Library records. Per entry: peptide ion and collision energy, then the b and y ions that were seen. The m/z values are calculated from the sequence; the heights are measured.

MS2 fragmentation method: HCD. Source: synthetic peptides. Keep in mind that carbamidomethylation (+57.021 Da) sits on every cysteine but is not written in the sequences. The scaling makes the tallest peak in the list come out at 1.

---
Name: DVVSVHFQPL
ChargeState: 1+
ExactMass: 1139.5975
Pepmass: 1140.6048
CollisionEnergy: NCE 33
moz: [132.1019, 215.1026, 229.1547, 314.1711, 357.2133, 401.2031, 500.2715, 637.3304, 641.3406, 740.4090, 784.3988, 827.4410, 912.4574, 926.5094, 1009.5101]
intensity: [0.035, 0.135, 0.157, 0.182, 0.057, 0.215, 0.080, 1.000, 0.281, 0.033, 0.618, 0.043, 0.575, 0.015, 0.014]
annotation: ["y1", "b2", "y2", "b3", "y3", "b4", "b5", "b6", "y5", "y6", "b7", "y7", "b8", "y8", "b9"]

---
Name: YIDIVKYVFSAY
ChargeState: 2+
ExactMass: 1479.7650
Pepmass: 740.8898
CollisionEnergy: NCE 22
moz: [182.0812, 253.1183, 277.1547, 340.1503, 392.1816, 487.2187, 497.7840, 505.2657, 571.3182, 586.2871, 604.3341, 614.8342, 650.3528, 749.3505, 877.4454, 895.4924, 976.5139, 994.5608, 1089.5979, 1141.6292, 1204.6249, 1228.6613, 1299.6984, 1317.7089]
intensity: [0.725, 0.564, 0.549, 0.285, 0.491, 0.314, 0.019, 0.341, 0.044, 0.044, 0.366, 0.166, 0.141, 0.056, 0.382, 0.135, 0.527, 0.558, 0.158, 0.484, 1.000, 0.410, 0.323, 0.024]
annotation: ["y1", "y2", "b2", "y3", "b3", "y4", "b8^2+", "b4", "b9^2+", "y5", "b5", "b10^2+", "b11^2+", "y6", "y7", "b7", "y8", "b8", "y9", "b9", "y10", "b10", "b11", "y11"]

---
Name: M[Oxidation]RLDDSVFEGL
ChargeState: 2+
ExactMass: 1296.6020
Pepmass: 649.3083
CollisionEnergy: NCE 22
moz: [132.1019, 189.1234, 304.1438, 318.1660, 417.1947, 465.2344, 490.7289, 532.2548, 555.2502, 564.3028, 583.7610, 647.2817, 651.3348, 734.3138, 833.3822, 881.3887, 980.4506, 1109.4932, 1166.5146]
intensity: [0.090, 0.322, 0.011, 0.206, 0.057, 0.272, 0.258, 0.029, 0.431, 0.019, 0.338, 0.044, 0.009, 0.080, 1.000, 0.003, 0.566, 0.371, 0.130]
annotation: ["y1", "y2", "b2", "y3", "b7^2+", "y4", "b8^2+", "b4", "b9^2+", "y5", "b10^2+", "b5", "y6", "b6", "b7", "y8", "b8", "b9", "b10"]

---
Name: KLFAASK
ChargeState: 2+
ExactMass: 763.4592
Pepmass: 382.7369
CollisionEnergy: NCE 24
moz: [147.1128, 234.1448, 242.1863, 305.1819, 376.2191, 389.2547, 460.2918, 523.2875, 531.3289, 618.3610, 636.3715]
intensity: [0.184, 0.175, 0.065, 0.109, 0.179, 0.021, 0.023, 1.000, 0.085, 0.112, 0.949]
annotation: ["y1", "y2", "b2", "y3", "y4", "b3", "b4", "y5", "b5", "b6", "y6"]

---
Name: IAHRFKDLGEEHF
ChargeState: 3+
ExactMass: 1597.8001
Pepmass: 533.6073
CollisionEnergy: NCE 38
moz: [166.0863, 185.1284, 303.1452, 322.1874, 377.2296, 432.1878, 434.7430, 478.2885, 618.2518, 639.3173, 648.8384, 707.8467, 731.3359, 743.3653, 753.4518, 846.3629, 868.4788]
intensity: [0.953, 0.232, 1.000, 0.136, 0.057, 0.185, 0.223, 0.085, 0.504, 0.217, 0.160, 0.262, 0.291, 0.456, 0.116, 0.143, 0.180]
annotation: ["y1", "b2", "y2", "b3", "b6^2+", "y3", "b7^2+", "b4", "y5", "y10^2+", "b11^2+", "y11^2+", "y6", "y12^2+", "b6", "y7", "b7"]

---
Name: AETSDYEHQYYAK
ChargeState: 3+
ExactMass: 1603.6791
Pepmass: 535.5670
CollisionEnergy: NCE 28
moz: [147.1128, 201.0870, 218.1499, 302.1347, 381.2133, 405.2007, 544.2766, 551.2536, 608.7671, 652.2831, 672.3351, 702.8069, 767.3282, 809.3940, 938.4366, 1101.5000, 1216.5270]
intensity: [0.086, 0.302, 0.048, 0.031, 0.035, 0.020, 0.043, 0.088, 0.140, 0.250, 0.046, 1.000, 0.079, 0.056, 0.028, 0.016, 0.016]
annotation: ["y1", "b2", "y2", "b3", "y3", "y6^2+", "y4", "y8^2+", "y9^2+", "y10^2+", "y5", "y11^2+", "y12^2+", "y6", "y7", "y8", "y9"]

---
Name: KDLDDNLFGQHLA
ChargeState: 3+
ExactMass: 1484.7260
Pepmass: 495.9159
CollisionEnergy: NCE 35
moz: [203.1390, 236.6237, 244.1292, 263.1426, 294.1372, 336.6768, 340.1979, 357.2133, 393.2189, 407.7007, 450.2403, 468.2565, 472.2402, 525.2780, 587.2672, 672.3464, 701.3101, 785.4304, 814.3941]
intensity: [0.071, 0.007, 0.151, 0.021, 0.018, 0.196, 0.807, 0.266, 0.009, 0.012, 0.062, 0.061, 0.376, 1.000, 0.458, 0.616, 0.761, 0.015, 0.284]
annotation: ["y2", "b4^2+", "b2", "y5^2+", "b5^2+", "y6^2+", "y3", "b3", "y7^2+", "b7^2+", "y8^2+", "y4", "b4", "y5", "b5", "y6", "b6", "y7", "b7"]

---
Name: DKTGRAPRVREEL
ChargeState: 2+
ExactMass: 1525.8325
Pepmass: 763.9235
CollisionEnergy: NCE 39
moz: [244.1292, 345.1768, 546.2882, 558.2994, 563.3280, 569.3336, 591.8387, 629.3365, 633.8549, 642.3625, 645.3566, 706.4100, 882.4904, 898.5105, 969.5476]
intensity: [0.117, 0.078, 0.112, 0.190, 0.068, 0.480, 0.047, 0.120, 0.240, 0.049, 0.121, 1.000, 0.078, 0.082, 0.112]
annotation: ["b2", "b3", "y4", "b5", "y9^2+", "b10^2+", "y10^2+", "b6", "b11^2+", "y11^2+", "y5", "y12^2+", "b8", "y7", "y8"]

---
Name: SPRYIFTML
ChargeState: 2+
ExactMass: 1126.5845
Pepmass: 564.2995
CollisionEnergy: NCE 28
moz: [132.1019, 263.1424, 341.1932, 364.1901, 382.7081, 504.2565, 617.3406, 764.4090, 865.4567, 996.4971]
intensity: [0.317, 0.325, 0.022, 0.030, 0.023, 0.025, 0.169, 0.301, 1.000, 0.391]
annotation: ["y1", "y2", "b3", "y3", "b6^2+", "b4", "b5", "b6", "b7", "b8"]

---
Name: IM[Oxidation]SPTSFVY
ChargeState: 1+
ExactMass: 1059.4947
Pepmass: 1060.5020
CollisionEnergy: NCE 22
moz: [261.1267, 281.1496, 348.1588, 445.2115, 515.2500, 546.2592, 633.2913, 713.3505, 780.3597, 800.3825, 879.4280, 947.4179]
intensity: [0.031, 0.002, 0.037, 0.009, 0.006, 0.093, 0.100, 0.418, 0.473, 0.383, 1.000, 0.020]
annotation: ["b2", "y2", "b3", "b4", "y4", "b5", "b6", "y6", "b7", "y7", "b8", "y8"]